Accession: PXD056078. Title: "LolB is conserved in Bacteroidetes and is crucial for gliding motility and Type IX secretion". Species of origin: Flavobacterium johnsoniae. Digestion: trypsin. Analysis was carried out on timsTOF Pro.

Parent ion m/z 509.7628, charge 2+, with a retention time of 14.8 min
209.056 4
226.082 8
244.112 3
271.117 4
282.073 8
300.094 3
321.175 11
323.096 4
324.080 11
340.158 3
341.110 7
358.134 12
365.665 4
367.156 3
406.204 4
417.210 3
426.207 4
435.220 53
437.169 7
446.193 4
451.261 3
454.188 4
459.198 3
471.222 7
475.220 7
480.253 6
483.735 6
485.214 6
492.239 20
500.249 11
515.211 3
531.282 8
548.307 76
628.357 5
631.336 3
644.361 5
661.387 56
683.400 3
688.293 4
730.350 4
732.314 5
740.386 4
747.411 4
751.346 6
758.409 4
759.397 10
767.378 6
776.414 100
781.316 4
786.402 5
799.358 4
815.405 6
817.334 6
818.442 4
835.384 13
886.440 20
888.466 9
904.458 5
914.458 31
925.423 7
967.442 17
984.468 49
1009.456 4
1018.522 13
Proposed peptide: NQDLINSSK
Confidence: firm
Formula: C41H71N13O17
Calculated mass: 1017.5091 Da
Matched intensity: 52%
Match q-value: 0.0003
Termini: one end was not made by the enzyme
Identified fragments: 226.082 (b(2)-NH3); 321.175 (y(3)); 341.110 (b(3)-NH3); 358.134 (b(3)); 417.210 (y(4)-H2O); 435.220 (y(4)); 454.188 (b(4)-NH3); 471.222 (b(4)); 531.282 (y(5)-NH3); 548.307 (y(5)); 644.361 (y(6)-NH3); 661.387 (y(6)); 758.409 (y(7)-H2O); 759.397 (y(7)-NH3); 767.378 (b(7)-H2O); 776.414 (y(7)); 904.458 (y(8)); 1018.522 (p)